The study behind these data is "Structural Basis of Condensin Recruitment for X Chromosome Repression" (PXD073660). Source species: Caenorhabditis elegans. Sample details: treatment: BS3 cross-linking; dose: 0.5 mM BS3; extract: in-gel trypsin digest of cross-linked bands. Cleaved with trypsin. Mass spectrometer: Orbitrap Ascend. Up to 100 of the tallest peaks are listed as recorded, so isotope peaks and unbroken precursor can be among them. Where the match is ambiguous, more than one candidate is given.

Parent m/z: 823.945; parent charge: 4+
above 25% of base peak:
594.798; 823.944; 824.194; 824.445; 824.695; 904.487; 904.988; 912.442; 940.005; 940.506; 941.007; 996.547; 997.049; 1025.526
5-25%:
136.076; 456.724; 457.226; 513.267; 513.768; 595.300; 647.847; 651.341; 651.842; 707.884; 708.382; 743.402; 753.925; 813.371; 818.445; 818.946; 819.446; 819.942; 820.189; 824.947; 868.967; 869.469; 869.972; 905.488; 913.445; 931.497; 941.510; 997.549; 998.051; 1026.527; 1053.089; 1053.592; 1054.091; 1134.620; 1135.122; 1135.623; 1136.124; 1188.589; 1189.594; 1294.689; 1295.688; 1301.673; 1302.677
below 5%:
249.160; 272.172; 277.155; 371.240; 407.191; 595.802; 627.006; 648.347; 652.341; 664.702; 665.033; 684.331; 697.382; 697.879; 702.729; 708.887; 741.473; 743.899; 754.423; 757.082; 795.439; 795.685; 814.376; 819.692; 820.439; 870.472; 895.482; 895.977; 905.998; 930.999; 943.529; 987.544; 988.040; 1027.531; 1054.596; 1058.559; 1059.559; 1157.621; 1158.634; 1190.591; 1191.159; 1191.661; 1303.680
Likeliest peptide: DRPSVEEVIYLLAATELVHVDSDKNKVPR - almost certain, 99%
Mods: none
Molecular formula: C145H238N40O47
Monoisotopic mass: 3291.7463 Da
Backbone bonds with an ion: 19 of 28
Protein: Condensin complex subunit 1 (dpy-28, Q9U2M1)
Protein positions: 796-824
Taxon: Caenorhabditis elegans
Neutral mass: 3291.751 Da
Ions assigned:
mz,ion
272.172,y2
371.240,y3
741.473,y6
943.529,y8
1058.559,y9
1157.621,y10
1294.689,y11
647.847,y11^2
697.382,y12^2
753.925,y13^2
818.445,y14^2
868.967,y15^2
904.487,y16^2
940.005,y17^2
627.006,y17^3
996.547,y18^2
664.702,y18^3
1053.089,y19^2
1134.620,y20^2
1191.159,y21^2
684.331,b6
813.371,b7
407.191,b7^2
912.442,b8
456.724,b8^2
1025.526,b9
513.267,b9^2
1188.589,b10
594.798,b10^2
1301.673,b11
651.341,b11^2
707.884,b12^2
743.402,b13^2
895.482,y16-18^2
930.999,y17-18^2
987.544,y18-18^2
988.040,y18-17^2
819.692,precursor-17^4
823.944,precursor^4
249.160,int. IY-28
277.155,int. IY
457.226,int. VEEV
136.076,imm. Y
513.768,b9^2 13C
595.300,b10^2 13C
595.802,b10^2 13C2
648.347,y11^2 13C
651.842,b11^2 13C
652.341,b11^2 13C2
665.033,y18^3 13C
697.879,y12^2 13C
708.382,b12^2 13C
708.887,b12^2 13C2
743.899,b13^2 13C
754.423,y13^2 13C
814.376,b7 13C
818.946,y14^2 13C
819.446,y14^2 13C2
819.942,precursor-17^4 13C
820.189,precursor-17^4 13C2
820.439,precursor-17^4 13C3
824.194,precursor^4 13C
824.445,precursor^4 13C2
824.695,precursor^4 13C3
869.469,y15^2 13C
869.972,y15^2 13C2
870.472,y15^2 13C3
895.977,y16-18^2 13C
904.988,y16^2 13C
905.488,y16^2 13C2
905.998,y16^2 13C3
913.445,b8 13C
931.497,y17-18^2 13C
940.506,y17^2 13C
941.007,y17^2 13C2
941.510,y17^2 13C3
997.049,y18^2 13C
997.549,y18^2 13C2
998.051,y18^2 13C3
1026.527,b9 13C
1027.531,b9 13C2
1053.592,y19^2 13C
1054.091,y19^2 13C2
1054.596,y19^2 13C3
1059.559,y9 13C
1135.122,y20^2 13C
1135.623,y20^2 13C2
1136.124,y20^2 13C3
1158.634,y10 13C
1189.594,b10 13C
1190.591,b10 13C2
1191.661,y21^2 13C
1295.688,y11 13C
1302.677,b11 13C
1303.680,b11 13C2